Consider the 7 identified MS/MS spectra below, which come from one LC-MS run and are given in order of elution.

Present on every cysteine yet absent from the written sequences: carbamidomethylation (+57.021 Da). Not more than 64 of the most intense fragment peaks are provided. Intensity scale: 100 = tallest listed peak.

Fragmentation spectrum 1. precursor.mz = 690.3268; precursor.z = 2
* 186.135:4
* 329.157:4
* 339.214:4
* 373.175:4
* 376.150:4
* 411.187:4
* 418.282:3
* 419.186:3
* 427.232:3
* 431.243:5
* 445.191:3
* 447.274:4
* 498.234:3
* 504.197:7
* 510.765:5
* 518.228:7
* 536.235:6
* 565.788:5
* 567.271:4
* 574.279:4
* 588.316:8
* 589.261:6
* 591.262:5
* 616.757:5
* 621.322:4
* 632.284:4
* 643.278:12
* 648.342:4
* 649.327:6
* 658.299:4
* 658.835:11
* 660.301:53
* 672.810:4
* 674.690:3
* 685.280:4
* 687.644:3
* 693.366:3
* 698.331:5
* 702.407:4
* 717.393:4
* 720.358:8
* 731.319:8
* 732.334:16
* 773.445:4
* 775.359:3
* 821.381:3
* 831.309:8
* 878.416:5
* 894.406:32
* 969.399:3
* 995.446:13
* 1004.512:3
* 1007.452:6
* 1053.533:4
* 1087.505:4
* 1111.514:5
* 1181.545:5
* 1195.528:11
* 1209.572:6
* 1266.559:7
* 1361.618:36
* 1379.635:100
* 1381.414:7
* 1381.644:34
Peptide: IAAETYAPGSEDR 0.99
Calculated mass: 1378.6365 Da
Intensity explained: 30%
Backbone bonds with an ion: 7 of 12
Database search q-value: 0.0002
Order not fixed by the main ion series: A3-E4, P8-S10, E11-R13
Peak identities:
* 186.135:4 <unknown>
* 329.157:4 <unknown>
* 339.214:4 <unknown>
* 373.175:4 <internal AAET>
* 376.150:4 <unknown>
* 411.187:4 <unknown>
* 418.282:3 <unknown>
* 419.186:3 <y3>
* 427.232:3 <unknown>
* 431.243:5 <unknown>
* 445.191:3 <unknown>
* 447.274:4 <unknown>
* 498.234:3 <y9++>
* 504.197:7 <unknown>
* 510.765:5 <unknown>
* 518.228:7 <unknown>
* 536.235:6 <unknown>
* 565.788:5 <unknown>
* 567.271:4 <unknown>
* 574.279:4 <unknown>
* 588.316:8 <unknown>
* 589.261:6 <y11-H2O++>
* 591.262:5 <unknown>
* 616.757:5 <unknown>
* 621.322:4 <a6>
* 632.284:4 <unknown>
* 643.278:12 <y6-NH3>
* 648.342:4 <unknown>
* 649.327:6 <b6>
* 658.299:4 <unknown>
* 658.835:11 <unknown>
* 660.301:53 <y6>
* 672.810:4 <unknown>
* 674.690:3 <unknown>
* 685.280:4 <unknown>
* 687.644:3 <unknown>
* 693.366:3 <unknown>
* 698.331:5 <unknown>
* 702.407:4 <unknown>
* 717.393:4 <unknown>
* 720.358:8 <b7>
* 731.319:8 <y7>
* 732.334:16 <unknown>
* 773.445:4 <unknown>
* 775.359:3 <unknown>
* 821.381:3 <unknown>
* 831.309:8 <unknown>
* 878.416:5 <unknown>
* 894.406:32 <y8>
* 969.399:3 <unknown>
* 995.446:13 <y9>
* 1004.512:3 <unknown>
* 1007.452:6 <unknown>
* 1053.533:4 <unknown>
* 1087.505:4 <unknown>
* 1111.514:5 <unknown>
* 1181.545:5 <unknown>
* 1195.528:11 <y11>
* 1209.572:6 <unknown>
* 1266.559:7 <y12>
* 1361.618:36 <unknown>
* 1379.635:100 <unknown>
* 1381.414:7 <unknown>
* 1381.644:34 <unknown>

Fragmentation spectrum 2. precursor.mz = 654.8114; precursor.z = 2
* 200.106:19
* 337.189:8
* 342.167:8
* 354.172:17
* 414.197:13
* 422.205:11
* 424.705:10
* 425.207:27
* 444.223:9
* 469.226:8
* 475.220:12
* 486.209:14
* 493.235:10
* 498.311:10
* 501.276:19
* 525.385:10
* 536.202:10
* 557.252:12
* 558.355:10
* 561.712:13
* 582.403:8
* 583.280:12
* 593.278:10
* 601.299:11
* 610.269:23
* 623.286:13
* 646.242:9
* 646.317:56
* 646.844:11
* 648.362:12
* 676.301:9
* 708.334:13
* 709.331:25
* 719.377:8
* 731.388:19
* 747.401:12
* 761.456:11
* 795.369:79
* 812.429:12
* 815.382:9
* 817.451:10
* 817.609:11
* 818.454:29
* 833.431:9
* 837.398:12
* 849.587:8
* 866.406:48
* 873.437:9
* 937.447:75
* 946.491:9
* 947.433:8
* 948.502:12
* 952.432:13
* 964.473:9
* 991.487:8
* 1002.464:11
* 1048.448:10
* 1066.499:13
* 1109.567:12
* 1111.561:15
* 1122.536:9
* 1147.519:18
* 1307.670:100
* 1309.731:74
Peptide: ELEAASVSM(+15.99)EAR 0.90
Calculated mass: 1307.6027 Da
Intensity explained: 26%
Backbone bonds with an ion: 5 of 11
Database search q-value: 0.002
Order not fixed by the main ion series: E1-L2, V7-R12
Peak identities:
* 200.106:19 <unknown>
* 337.189:8 <unknown>
* 342.167:8 <unknown>
* 354.172:17 <b3-H2O>
* 414.197:13 <unknown>
* 422.205:11 <unknown>
* 424.705:10 <y8-H2O++>
* 425.207:27 <b4-H2O>
* 444.223:9 <unknown>
* 469.226:8 <y9++>
* 475.220:12 <unknown>
* 486.209:14 <unknown>
* 493.235:10 <unknown>
* 498.311:10 <unknown>
* 501.276:19 <unknown>
* 525.385:10 <unknown>
* 536.202:10 <unknown>
* 557.252:12 <unknown>
* 558.355:10 <unknown>
* 561.712:13 <unknown>
* 582.403:8 <unknown>
* 583.280:12 <b6-H2O>
* 593.278:10 <unknown>
* 601.299:11 <unknown>
* 610.269:23 <unknown>
* 623.286:13 <unknown>
* 646.242:9 <unknown>
* 646.317:56 <unknown>
* 646.844:11 <unknown>
* 648.362:12 <unknown>
* 676.301:9 <unknown>
* 708.334:13 <y6>
* 709.331:25 <unknown>
* 719.377:8 <unknown>
* 731.388:19 <unknown>
* 747.401:12 <unknown>
* 761.456:11 <unknown>
* 795.369:79 <y7>
* 812.429:12 <unknown>
* 815.382:9 <unknown>
* 817.451:10 <unknown>
* 817.609:11 <unknown>
* 818.454:29 <unknown>
* 833.431:9 <unknown>
* 837.398:12 <unknown>
* 849.587:8 <unknown>
* 866.406:48 <y8>
* 873.437:9 <unknown>
* 937.447:75 <y9>
* 946.491:9 <unknown>
* 947.433:8 <unknown>
* 948.502:12 <unknown>
* 952.432:13 <unknown>
* 964.473:9 <unknown>
* 991.487:8 <unknown>
* 1002.464:11 <unknown>
* 1048.448:10 <unknown>
* 1066.499:13 <y10>
* 1109.567:12 <unknown>
* 1111.561:15 <unknown>
* 1122.536:9 <unknown>
* 1147.519:18 <unknown>
* 1307.670:100 <unknown>
* 1309.731:74 <unknown>

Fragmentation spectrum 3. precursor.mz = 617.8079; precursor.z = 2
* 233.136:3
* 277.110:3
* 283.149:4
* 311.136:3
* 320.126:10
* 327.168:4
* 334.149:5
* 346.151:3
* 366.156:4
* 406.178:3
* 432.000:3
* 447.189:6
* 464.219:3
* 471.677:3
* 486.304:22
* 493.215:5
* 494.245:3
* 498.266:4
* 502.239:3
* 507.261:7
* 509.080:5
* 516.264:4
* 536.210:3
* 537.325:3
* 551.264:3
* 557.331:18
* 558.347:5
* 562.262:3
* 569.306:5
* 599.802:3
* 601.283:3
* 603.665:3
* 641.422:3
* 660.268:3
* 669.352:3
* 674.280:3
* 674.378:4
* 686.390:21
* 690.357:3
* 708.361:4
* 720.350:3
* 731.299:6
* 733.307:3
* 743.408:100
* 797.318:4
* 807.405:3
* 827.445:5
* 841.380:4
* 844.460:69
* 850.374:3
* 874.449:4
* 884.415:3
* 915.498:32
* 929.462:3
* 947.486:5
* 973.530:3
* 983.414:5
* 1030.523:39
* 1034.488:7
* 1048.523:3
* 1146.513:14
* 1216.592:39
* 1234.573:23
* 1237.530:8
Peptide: GFDATGEAPITR 0.99
Calculated mass: 1233.5990 Da
Intensity explained: 54%
Backbone bonds with an ion: 6 of 11
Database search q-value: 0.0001
Order not fixed by the main ion series: G1-F2, E7-A8, P9-R12
Peak identities:
* 233.136:3 <unknown>
* 277.110:3 <unknown>
* 283.149:4 <unknown>
* 311.136:3 <unknown>
* 320.126:10 <b3>
* 327.168:4 <unknown>
* 334.149:5 <unknown>
* 346.151:3 <unknown>
* 366.156:4 <unknown>
* 406.178:3 <unknown>
* 432.000:3 <unknown>
* 447.189:6 <unknown>
* 464.219:3 <unknown>
* 471.677:3 <unknown>
* 486.304:22 <y4>
* 493.215:5 <unknown>
* 494.245:3 <unknown>
* 498.266:4 <unknown>
* 502.239:3 <unknown>
* 507.261:7 <y10-NH3++>
* 509.080:5 <unknown>
* 516.264:4 <unknown>
* 536.210:3 <unknown>
* 537.325:3 <unknown>
* 551.264:3 <unknown>
* 557.331:18 <unknown>
* 558.347:5 <unknown>
* 562.262:3 <unknown>
* 569.306:5 <unknown>
* 599.802:3 <unknown>
* 601.283:3 <unknown>
* 603.665:3 <unknown>
* 641.422:3 <unknown>
* 660.268:3 <b7-H2O>
* 669.352:3 <y6-NH3>
* 674.280:3 <unknown>
* 674.378:4 <unknown>
* 686.390:21 <y6>
* 690.357:3 <unknown>
* 708.361:4 <unknown>
* 720.350:3 <unknown>
* 731.299:6 <b8-H2O>
* 733.307:3 <unknown>
* 743.408:100 <y7>
* 797.318:4 <unknown>
* 807.405:3 <unknown>
* 827.445:5 <y8-NH3>
* 841.380:4 <unknown>
* 844.460:69 <y8>
* 850.374:3 <unknown>
* 874.449:4 <unknown>
* 884.415:3 <unknown>
* 915.498:32 <y9>
* 929.462:3 <unknown>
* 947.486:5 <unknown>
* 973.530:3 <unknown>
* 983.414:5 <unknown>
* 1030.523:39 <y10>
* 1034.488:7 <unknown>
* 1048.523:3 <unknown>
* 1146.513:14 <unknown>
* 1216.592:39 <unknown>
* 1234.573:23 <unknown>
* 1237.530:8 <unknown>

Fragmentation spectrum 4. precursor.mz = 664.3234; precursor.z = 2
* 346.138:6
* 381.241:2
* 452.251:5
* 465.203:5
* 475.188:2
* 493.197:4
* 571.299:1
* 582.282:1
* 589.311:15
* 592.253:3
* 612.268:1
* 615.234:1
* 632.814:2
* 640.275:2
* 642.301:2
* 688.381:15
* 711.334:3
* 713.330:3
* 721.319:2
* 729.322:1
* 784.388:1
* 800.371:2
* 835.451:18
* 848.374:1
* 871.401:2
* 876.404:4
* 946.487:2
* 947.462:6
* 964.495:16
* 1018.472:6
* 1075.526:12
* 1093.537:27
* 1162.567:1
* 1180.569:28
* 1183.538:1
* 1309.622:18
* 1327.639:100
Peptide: FSEEFVHAAYK 0.99
Calculated mass: 1326.6245 Da
Intensity explained: 85%
Backbone bonds with an ion: 8 of 10
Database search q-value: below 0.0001
Order not fixed by the main ion series: Y10-K11
Peak identities:
* 346.138:6 <b3-H2O>
* 381.241:2 <unknown>
* 452.251:5 <y4>
* 465.203:5 <a4>
* 475.188:2 <b4-H2O>
* 493.197:4 <b4>
* 571.299:1 <unknown>
* 582.282:1 <y10-NH3++>
* 589.311:15 <y5>
* 592.253:3 <unknown>
* 612.268:1 <unknown>
* 615.234:1 <unknown>
* 632.814:2 <unknown>
* 640.275:2 <unknown>
* 642.301:2 <unknown>
* 688.381:15 <y6>
* 711.334:3 <unknown>
* 713.330:3 <unknown>
* 721.319:2 <b6-H2O>
* 729.322:1 <unknown>
* 784.388:1 <unknown>
* 800.371:2 <unknown>
* 835.451:18 <y7>
* 848.374:1 <unknown>
* 871.401:2 <unknown>
* 876.404:4 <b7>
* 946.487:2 <y8-H2O>
* 947.462:6 <y8-NH3>
* 964.495:16 <y8>
* 1018.472:6 <b9>
* 1075.526:12 <y9-H2O>
* 1093.537:27 <y9>
* 1162.567:1 <y10-H2O>
* 1180.569:28 <y10>
* 1183.538:1 <unknown>
* 1309.622:18 <unknown>
* 1327.639:100 <prec>

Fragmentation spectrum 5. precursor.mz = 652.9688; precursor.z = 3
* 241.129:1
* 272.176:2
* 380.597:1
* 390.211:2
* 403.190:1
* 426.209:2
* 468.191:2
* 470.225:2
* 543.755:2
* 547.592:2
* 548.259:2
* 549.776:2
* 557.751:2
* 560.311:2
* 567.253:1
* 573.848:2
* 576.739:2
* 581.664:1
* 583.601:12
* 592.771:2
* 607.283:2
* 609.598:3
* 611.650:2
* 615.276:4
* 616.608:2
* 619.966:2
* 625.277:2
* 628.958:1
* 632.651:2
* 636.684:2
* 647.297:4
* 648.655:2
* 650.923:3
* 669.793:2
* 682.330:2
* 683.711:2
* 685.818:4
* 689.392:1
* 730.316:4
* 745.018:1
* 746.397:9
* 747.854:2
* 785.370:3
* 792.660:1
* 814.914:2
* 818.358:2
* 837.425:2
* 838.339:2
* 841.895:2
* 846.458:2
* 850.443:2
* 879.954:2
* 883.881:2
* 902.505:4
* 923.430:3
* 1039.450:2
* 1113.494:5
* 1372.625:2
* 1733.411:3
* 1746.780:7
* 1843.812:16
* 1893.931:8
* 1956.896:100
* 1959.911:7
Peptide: LPYM(+15.99)VGIGNHEYDYNR 0.90
Calculated mass: 1955.8836 Da
Intensity explained: 46%
Backbone bonds with an ion: 4 of 15
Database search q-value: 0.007
Order not fixed by the main ion series: P2-H10, D13-R16
Peak identities:
* 241.129:1 <unknown>
* 272.176:2 <unknown>
* 380.597:1 <unknown>
* 390.211:2 <unknown>
* 403.190:1 <unknown>
* 426.209:2 <unknown>
* 468.191:2 <unknown>
* 470.225:2 <unknown>
* 543.755:2 <unknown>
* 547.592:2 <unknown>
* 548.259:2 <unknown>
* 549.776:2 <b10++>
* 557.751:2 <unknown>
* 560.311:2 <unknown>
* 567.253:1 <y4>
* 573.848:2 <unknown>
* 576.739:2 <unknown>
* 581.664:1 <unknown>
* 583.601:12 <unknown>
* 592.771:2 <unknown>
* 607.283:2 <unknown>
* 609.598:3 <unknown>
* 611.650:2 <unknown>
* 615.276:4 <y15+++>
* 616.608:2 <unknown>
* 619.966:2 <unknown>
* 625.277:2 <unknown>
* 628.958:1 <unknown>
* 632.651:2 <unknown>
* 636.684:2 <unknown>
* 647.297:4 <prec-NH3+++>
* 648.655:2 <unknown>
* 650.923:3 <unknown>
* 669.793:2 <unknown>
* 682.330:2 <unknown>
* 683.711:2 <unknown>
* 685.818:4 <unknown>
* 689.392:1 <unknown>
* 730.316:4 <y5>
* 745.018:1 <unknown>
* 746.397:9 <unknown>
* 747.854:2 <unknown>
* 785.370:3 <unknown>
* 792.660:1 <unknown>
* 814.914:2 <unknown>
* 818.358:2 <unknown>
* 837.425:2 <unknown>
* 838.339:2 <unknown>
* 841.895:2 <unknown>
* 846.458:2 <unknown>
* 850.443:2 <unknown>
* 879.954:2 <unknown>
* 883.881:2 <unknown>
* 902.505:4 <unknown>
* 923.430:3 <unknown>
* 1039.450:2 <unknown>
* 1113.494:5 <unknown>
* 1372.625:2 <unknown>
* 1733.411:3 <unknown>
* 1746.780:7 <unknown>
* 1843.812:16 <y15>
* 1893.931:8 <unknown>
* 1956.896:100 <prec>
* 1959.911:7 <unknown>

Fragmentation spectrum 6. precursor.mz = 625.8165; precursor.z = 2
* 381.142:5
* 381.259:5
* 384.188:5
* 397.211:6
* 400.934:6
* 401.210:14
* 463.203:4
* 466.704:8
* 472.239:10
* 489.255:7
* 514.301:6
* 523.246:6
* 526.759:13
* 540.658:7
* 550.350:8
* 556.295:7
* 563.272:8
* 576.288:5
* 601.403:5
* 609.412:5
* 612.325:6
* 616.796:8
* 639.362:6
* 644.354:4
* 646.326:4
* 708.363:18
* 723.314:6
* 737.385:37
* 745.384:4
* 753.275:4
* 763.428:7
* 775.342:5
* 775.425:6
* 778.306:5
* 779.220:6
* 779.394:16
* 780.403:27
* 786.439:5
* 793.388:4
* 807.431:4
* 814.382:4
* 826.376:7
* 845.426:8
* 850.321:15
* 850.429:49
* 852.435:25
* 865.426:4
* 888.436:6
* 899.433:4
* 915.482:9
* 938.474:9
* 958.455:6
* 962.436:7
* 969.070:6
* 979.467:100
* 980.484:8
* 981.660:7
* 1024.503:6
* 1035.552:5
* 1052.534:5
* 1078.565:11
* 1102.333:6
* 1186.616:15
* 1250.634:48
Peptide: TAVEAACM(+15.99)LLR 0.90
Calculated mass: 1249.6159 Da
Intensity explained: 39%
Backbone bonds with an ion: 4 of 10
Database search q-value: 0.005
Order not fixed by the main ion series: T1-V3, C7-R11
Peak identities:
* 381.142:5 <unknown>
* 381.259:5 <unknown>
* 384.188:5 <unknown>
* 397.211:6 <unknown>
* 400.934:6 <unknown>
* 401.210:14 <b4>
* 463.203:4 <unknown>
* 466.704:8 <unknown>
* 472.239:10 <b5>
* 489.255:7 <unknown>
* 514.301:6 <unknown>
* 523.246:6 <unknown>
* 526.759:13 <unknown>
* 540.658:7 <unknown>
* 550.350:8 <unknown>
* 556.295:7 <unknown>
* 563.272:8 <unknown>
* 576.288:5 <unknown>
* 601.403:5 <unknown>
* 609.412:5 <unknown>
* 612.325:6 <unknown>
* 616.796:8 <unknown>
* 639.362:6 <unknown>
* 644.354:4 <y5-CH4SO>
* 646.326:4 <unknown>
* 708.363:18 <y5>
* 723.314:6 <unknown>
* 737.385:37 <unknown>
* 745.384:4 <unknown>
* 753.275:4 <unknown>
* 763.428:7 <unknown>
* 775.342:5 <unknown>
* 775.425:6 <unknown>
* 778.306:5 <unknown>
* 779.220:6 <unknown>
* 779.394:16 <y6>
* 780.403:27 <unknown>
* 786.439:5 <unknown>
* 793.388:4 <unknown>
* 807.431:4 <unknown>
* 814.382:4 <unknown>
* 826.376:7 <unknown>
* 845.426:8 <unknown>
* 850.321:15 <unknown>
* 850.429:49 <y7>
* 852.435:25 <unknown>
* 865.426:4 <unknown>
* 888.436:6 <unknown>
* 899.433:4 <b9-CH4SO>
* 915.482:9 <unknown>
* 938.474:9 <unknown>
* 958.455:6 <unknown>
* 962.436:7 <y8-NH3>
* 969.070:6 <unknown>
* 979.467:100 <y8>
* 980.484:8 <unknown>
* 981.660:7 <unknown>
* 1024.503:6 <unknown>
* 1035.552:5 <unknown>
* 1052.534:5 <unknown>
* 1078.565:11 <unknown>
* 1102.333:6 <unknown>
* 1186.616:15 <unknown>
* 1250.634:48 <prec>

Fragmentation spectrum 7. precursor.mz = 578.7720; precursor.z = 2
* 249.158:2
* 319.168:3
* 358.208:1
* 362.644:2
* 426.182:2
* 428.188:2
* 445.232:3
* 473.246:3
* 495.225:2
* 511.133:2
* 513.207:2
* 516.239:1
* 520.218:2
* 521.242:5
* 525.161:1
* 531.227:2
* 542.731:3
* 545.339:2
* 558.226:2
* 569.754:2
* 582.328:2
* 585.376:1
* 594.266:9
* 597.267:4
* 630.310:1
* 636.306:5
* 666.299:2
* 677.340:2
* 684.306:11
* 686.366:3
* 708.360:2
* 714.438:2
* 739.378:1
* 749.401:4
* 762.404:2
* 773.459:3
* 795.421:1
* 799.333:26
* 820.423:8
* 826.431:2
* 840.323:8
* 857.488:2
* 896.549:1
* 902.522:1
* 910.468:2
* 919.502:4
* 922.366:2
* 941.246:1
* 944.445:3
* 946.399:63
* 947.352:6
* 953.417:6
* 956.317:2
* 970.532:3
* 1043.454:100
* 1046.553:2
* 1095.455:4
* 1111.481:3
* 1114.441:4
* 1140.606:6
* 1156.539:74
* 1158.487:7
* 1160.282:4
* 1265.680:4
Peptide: LPFDYAMDGK 0.99
Calculated mass: 1155.5270 Da
Intensity explained: 67%
Backbone bonds with an ion: 6 of 9
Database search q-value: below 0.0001
Order not fixed by the main ion series: A6-D8, G9-K10
Peak identities:
* 249.158:2 <unknown>
* 319.168:3 <unknown>
* 358.208:1 <unknown>
* 362.644:2 <unknown>
* 426.182:2 <unknown>
* 428.188:2 <unknown>
* 445.232:3 <unknown>
* 473.246:3 <b4>
* 495.225:2 <unknown>
* 511.133:2 <unknown>
* 513.207:2 <unknown>
* 516.239:1 <unknown>
* 520.218:2 <unknown>
* 521.242:5 <y5>
* 525.161:1 <unknown>
* 531.227:2 <unknown>
* 542.731:3 <unknown>
* 545.339:2 <unknown>
* 558.226:2 <unknown>
* 569.754:2 <unknown>
* 582.328:2 <unknown>
* 585.376:1 <unknown>
* 594.266:9 <unknown>
* 597.267:4 <unknown>
* 630.310:1 <unknown>
* 636.306:5 <b5>
* 666.299:2 <y6-H2O>
* 677.340:2 <unknown>
* 684.306:11 <y6>
* 686.366:3 <unknown>
* 708.360:2 <unknown>
* 714.438:2 <unknown>
* 739.378:1 <unknown>
* 749.401:4 <unknown>
* 762.404:2 <unknown>
* 773.459:3 <unknown>
* 795.421:1 <unknown>
* 799.333:26 <y7>
* 820.423:8 <unknown>
* 826.431:2 <unknown>
* 840.323:8 <unknown>
* 857.488:2 <unknown>
* 896.549:1 <unknown>
* 902.522:1 <unknown>
* 910.468:2 <unknown>
* 919.502:4 <unknown>
* 922.366:2 <unknown>
* 941.246:1 <unknown>
* 944.445:3 <unknown>
* 946.399:63 <y8>
* 947.352:6 <unknown>
* 953.417:6 <b8>
* 956.317:2 <unknown>
* 970.532:3 <unknown>
* 1043.454:100 <y9>
* 1046.553:2 <unknown>
* 1095.455:4 <unknown>
* 1111.481:3 <unknown>
* 1114.441:4 <unknown>
* 1140.606:6 <unknown>
* 1156.539:74 <prec>
* 1158.487:7 <unknown>
* 1160.282:4 <unknown>
* 1265.680:4 <unknown>

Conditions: Sample organism: Phytophthora nicotianae. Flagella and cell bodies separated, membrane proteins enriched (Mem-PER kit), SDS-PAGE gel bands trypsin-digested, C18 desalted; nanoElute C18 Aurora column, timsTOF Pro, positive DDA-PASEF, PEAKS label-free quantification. Conditions of this sample: material: zoospore flagella membrane fraction; time: zoospore stage; medium: V8 liquid medium, then 2% water agar for 7 days, zoospores released in water; extract: membrane-enriched (Mem-PER), SDS-PAGE gel band in-gel tryptic digest. The proteins underwent trypsin digestion. Mass spectrometer: timsTOF Pro.